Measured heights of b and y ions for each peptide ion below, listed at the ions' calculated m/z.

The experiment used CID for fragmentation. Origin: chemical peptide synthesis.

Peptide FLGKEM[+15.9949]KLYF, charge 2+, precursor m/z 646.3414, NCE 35
```text
261.160  105 <b2>
288.163  1 <b5^2>
318.181  19 <b3>
329.150  217 <y2>
359.186  1 <y5^2>
425.728  14 <b7^2>
442.234  12 <y3>
446.276  33 <b4>
482.270  64 <b8^2>
487.754  29 <y7^2>
516.265  332 <y8^2>
563.802  999 <b9^2>
570.329  37 <y4>
572.807  212 <y9^2>
575.319  65 <b5>
717.364  48 <y5>
722.354  39 <b6>
846.407  79 <y6>
850.449  102 <b7>
963.533  256 <b8>
974.502  15 <y7>
1031.523  234 <y8>
1126.597  25 <b9>
1144.607  10 <y9>
```

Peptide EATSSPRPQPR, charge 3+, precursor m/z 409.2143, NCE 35
```text
136.589  1 <y2^2>
175.119  1 <y1>
201.087  6 <b2>
249.145  52 <y4^2>
272.172  4 <y2>
302.135  1 <b3>
327.196  11 <y5^2>
375.722  999 <y6^2>
389.167  1 <b4>
400.230  4 <y3>
413.706  1 <b8^2>
419.238  640 <y7^2>
462.754  408 <y8^2>
477.736  1 <b9^2>
497.283  115 <y4>
513.278  133 <y9^2>
548.797  3 <y10^2>
```

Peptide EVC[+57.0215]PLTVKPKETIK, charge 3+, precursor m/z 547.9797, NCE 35
```text
181.126  1 <y3^2>
229.118  16 <b2>
260.197  2 <y2>
309.695  1 <y5^2>
358.221  6 <y6^2>
361.245  11 <y3>
389.149  11 <b3>
422.269  23 <y7^2>
464.252  2 <b8^2>
486.202  1 <b4>
490.287  7 <y4>
512.778  18 <b9^2>
522.327  107 <y9^2>
576.826  3 <b10^2>
578.869  28 <y10^2>
599.286  2 <b5>
618.382  36 <y5>
627.395  999 <y11^2>
641.347  5 <b11^2>
691.871  5 <b12^2>
700.333  6 <b6>
707.410  351 <y12^2>
715.435  22 <y6>
748.413  19 <b13^2>
799.402  1 <b7>
1043.646  1 <y9>
```

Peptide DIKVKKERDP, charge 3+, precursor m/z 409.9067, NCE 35
```text
116.071  8 <y1>
179.110  7 <b3^2>
194.103  4 <y3^2>
229.118  79 <b2>
231.098  23 <y2>
292.692  4 <b5^2>
356.739  53 <b6^2>
386.719  243 <y6^2>
387.199  583 <y3>
421.261  19 <b7^2>
436.253  567 <y7^2>
456.282  89 <b4>
499.311  117 <b8^2>
500.301  999 <y8^2>
516.241  32 <y4>
556.825  178 <b9^2>
556.843  178 <y9^2>
584.377  9 <b5>
644.336  28 <y5>
712.472  7 <b6>
772.431  8 <y6>
841.514  1 <b7>
871.500  6 <y7>
```

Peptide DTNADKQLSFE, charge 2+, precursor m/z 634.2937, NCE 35
```text
217.082  22 <b2>
295.129  621 <y2>
323.146  3 <b6^2>
331.125  50 <b3>
382.161  343 <y3>
387.175  3 <b7^2>
402.162  173 <b4>
443.717  14 <b8^2>
469.235  15 <y8^2>
487.233  73 <b9^2>
495.245  279 <y4>
517.189  152 <b5>
526.256  234 <y9^2>
560.767  639 <b10^2>
576.780  31 <y10^2>
623.304  56 <y5>
645.284  39 <b6>
751.398  153 <y6>
773.342  188 <b7>
866.425  416 <y7>
886.427  999 <b8>
937.463  140 <y8>
973.458  972 <b9>
1051.505  75 <y9>
1120.527  327 <b10>
1152.553  1 <y10>
```

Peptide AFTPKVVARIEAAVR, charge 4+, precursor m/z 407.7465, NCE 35
```text
137.597  1 <y2^2>
173.116  5 <y3^2>
175.119  9 <y1>
208.634  2 <y4^2>
219.113  53 <b2>
272.168  1 <y7^3>
273.156  4 <y5^2>
273.158  4 <b5^2>
274.187  12 <y2>
320.160  14 <b3>
322.692  6 <b6^2>
324.199  1 <b9^3>
328.870  31 <y9^3>
329.698  5 <y6^2>
345.224  11 <y3>
361.893  81 <y10^3>
361.894  81 <b10^3>
372.226  10 <b7^2>
416.262  12 <y4>
417.213  3 <b4>
436.942  110 <y12^3>
443.267  152 <y8^2>
452.266  4 <b13^3>
470.624  999 <y13^3>
485.795  35 <b9^2>
492.801  136 <y9^2>
519.647  166 <y14^3>
542.335  34 <y10^2>
542.337  34 <b10^2>
545.304  5 <y5>
545.308  5 <b5>
606.383  6 <y11^2>
642.377  4 <b12^2>
644.377  6 <b6>
654.909  5 <y12^2>
658.388  5 <y6>
677.896  1 <b13^2>
705.433  1 <y13^2>
743.445  1 <b7>
814.482  1 <b8>
814.489  1 <y7>
```

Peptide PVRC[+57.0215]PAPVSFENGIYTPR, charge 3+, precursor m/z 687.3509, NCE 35
```text
197.128  8 <b2>
257.134  7 <b4^2>
272.172  261 <y2>
325.187  23 <y5^2>
341.179  98 <b6^2>
353.230  49 <b3>
373.219  374 <y3>
389.705  266 <b7^2>
410.719  53 <y7^2>
439.239  322 <b8^2>
475.241  58 <y8^2>
482.755  167 <b9^2>
513.260  80 <b4>
536.283  963 <y4>
548.775  80 <y9^2>
556.289  275 <b10^2>
592.291  109 <y10^2>
610.313  73 <b5>
620.811  496 <b11^2>
641.825  93 <y11^2>
649.367  299 <y5>
677.832  999 <b12^2>
681.350  417 <b6>
706.343  567 <b13^2>
706.388  567 <y6>
762.885  571 <b14^2>
774.396  104 <y14^2>
778.403  13 <b7>
820.431  600 <y7>
844.417  587 <b15^2>
854.412  181 <y15^2>
877.471  247 <b8>
894.941  326 <b16^2>
932.462  190 <y16^2>
943.467  54 <b17^2>
949.474  243 <y8>
964.503  84 <b9>
981.996  28 <y17^2>
1096.542  97 <y9>
1111.572  46 <b10>
1183.574  189 <y10>
1240.614  37 <b11>
1282.643  15 <y11>
1379.695  18 <y12>
1411.679  4 <b13>
1547.785  4 <y14>
1687.826  6 <b15>
```

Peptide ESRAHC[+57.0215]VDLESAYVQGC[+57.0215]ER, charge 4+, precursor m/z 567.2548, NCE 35
```text
175.119  10 <y1>
187.095  3 <b3^2>
217.082  6 <b2>
222.614  1 <b4^2>
232.600  5 <y3^2>
261.110  18 <y4^2>
291.143  1 <b5^2>
304.162  15 <y2>
319.140  3 <b8^3>
325.140  90 <y5^2>
371.158  3 <b6^2>
373.183  8 <b3>
374.674  63 <y6^2>
444.220  7 <b4>
452.538  29 <b12^3>
456.206  56 <y7^2>
464.192  38 <y3>
478.206  12 <b8^2>
491.724  22 <y8^2>
521.214  399 <y4>
534.748  16 <b9^2>
535.240  26 <y9^2>
539.916  395 <b14^3>
581.279  4 <b5>
582.602  47 <b15^3>
599.269  14 <b10^2>
599.761  14 <y10^2>
608.266  7 <y15^3>
631.945  40 <y16^3>
642.786  35 <b11^2>
649.272  356 <y5>
656.304  5 <y11^2>
678.304  369 <b12^2>
683.979  8 <y17^3>
748.341  72 <y6>
759.836  999 <b13^2>
763.351  8 <y13^2>
809.370  227 <b14^2>
840.378  6 <b7>
843.367  3 <y14^2>
873.399  30 <b15^2>
911.404  14 <y7>
947.415  3 <y16^2>
955.405  2 <b8>
981.925  1 <b17^2>
982.441  1 <y8>
1068.489  1 <b9>
1197.532  1 <b10>
1311.600  1 <y11>
```

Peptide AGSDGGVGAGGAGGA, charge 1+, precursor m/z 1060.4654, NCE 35
```text
389.178  68 <y6>
460.215  91 <y7>
517.237  859 <y8>
544.236  26 <b7>
601.258  21 <b8>
616.305  169 <y9>
672.295  501 <b9>
673.326  245 <y10>
729.316  253 <b10>
730.348  612 <y11>
786.338  74 <b11>
845.375  97 <y12>
857.375  999 <b12>
914.396  348 <b13>
932.407  295 <y13>
971.418  703 <b14>
989.428  256 <y14>
```

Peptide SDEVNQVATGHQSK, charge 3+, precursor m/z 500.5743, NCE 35
```text
147.113  3 <y1>
203.066  135 <b2>
234.145  3 <y2>
250.135  4 <y4^2>
278.646  5 <y5^2>
329.169  16 <y6^2>
332.109  98 <b3>
362.203  14 <y3>
364.688  24 <y7^2>
414.222  32 <y8^2>
431.177  40 <b4>
478.251  39 <y9^2>
535.273  534 <y10^2>
545.220  7 <b5>
556.284  10 <y5>
569.760  1 <b11^2>
584.807  375 <y11^2>
649.328  999 <y12^2>
657.331  29 <y6>
673.279  9 <b6>
677.305  8 <b13^2>
706.842  92 <y13^2>
728.369  31 <y7>
772.347  8 <b7>
827.437  9 <y8>
843.384  1 <b8>
944.432  1 <b9>
955.496  1 <y9>
1069.538  1 <y10>
1168.607  1 <y11>
```

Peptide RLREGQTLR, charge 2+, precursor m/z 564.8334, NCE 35
```text
175.119  98 <y1>
259.158  14 <y4^2>
270.192  24 <b2>
278.172  10 <b4^2>
288.203  33 <y2>
352.190  22 <y6^2>
389.251  35 <y3>
421.236  135 <b7^2>
426.294  190 <b3>
430.241  596 <y7^2>
477.778  130 <b8^2>
486.783  592 <y8^2>
517.309  100 <y4>
555.336  999 <b4>
574.331  88 <y5>
612.358  22 <b5>
703.373  75 <y6>
740.416  23 <b6>
841.464  23 <b7>
859.474  39 <y7>
954.548  70 <b8>
972.559  78 <y8>
```

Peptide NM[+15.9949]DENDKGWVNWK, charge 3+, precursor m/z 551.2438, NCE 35
```text
167.100  1 <y2^2>
224.121  1 <y3^2>
262.086  87 <b2>
273.655  8 <y4^2>
333.192  37 <y2>
366.695  13 <y5^2>
377.113  18 <b3>
395.206  26 <y6^2>
432.164  6 <b7^2>
447.235  84 <y3>
459.253  49 <y7^2>
460.674  25 <b8^2>
506.155  30 <b4>
516.767  50 <y8^2>
546.303  86 <y4>
573.788  98 <y9^2>
603.248  12 <b10^2>
620.198  8 <b5>
638.309  279 <y10^2>
660.270  9 <b11^2>
695.823  999 <y11^2>
732.383  35 <y5>
735.225  32 <b6>
753.309  11 <b12^2>
769.341  128 <y12^2>
789.404  84 <y6>
863.320  11 <b7>
917.499  11 <y7>
920.341  9 <b8>
1032.526  1 <y8>
1106.421  2 <b9>
1205.489  3 <b10>
1319.532  1 <b11>
```

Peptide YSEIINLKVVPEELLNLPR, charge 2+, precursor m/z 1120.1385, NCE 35
```text
380.145  12 <b3>
385.256  6 <y3>
493.229  28 <b4>
499.299  15 <y4>
580.340  2 <b10^2>
590.340  21 <y10^2>
606.313  25 <b5>
612.383  15 <y5>
693.387  3 <b12^2>
720.356  57 <b6>
725.467  57 <y6>
760.464  5 <y13^2>
814.451  2 <b14^2>
817.485  47 <y14^2>
833.440  105 <b7>
854.509  53 <y7>
874.027  48 <y15^2>
928.014  3 <b16^2>
930.569  87 <y16^2>
961.535  32 <b8>
983.552  16 <y8>
984.556  24 <b17^2>
1033.083  17 <b18^2>
1038.607  16 <y18^2>
1060.604  269 <b9>
1080.605  999 <y9>
1159.672  266 <b10>
1179.673  600 <y10>
1256.725  5 <b11>
1278.742  527 <y11>
1385.767  14 <b12>
1406.837  386 <y12>
1514.810  16 <b13>
1519.921  93 <y13>
1627.894  9 <b14>
1633.964  124 <y14>
1740.978  10 <b15>
1747.048  30 <y15>
1855.021  9 <b16>
1860.132  1 <y16>
1968.105  21 <b17>
1989.174  1 <y17>
```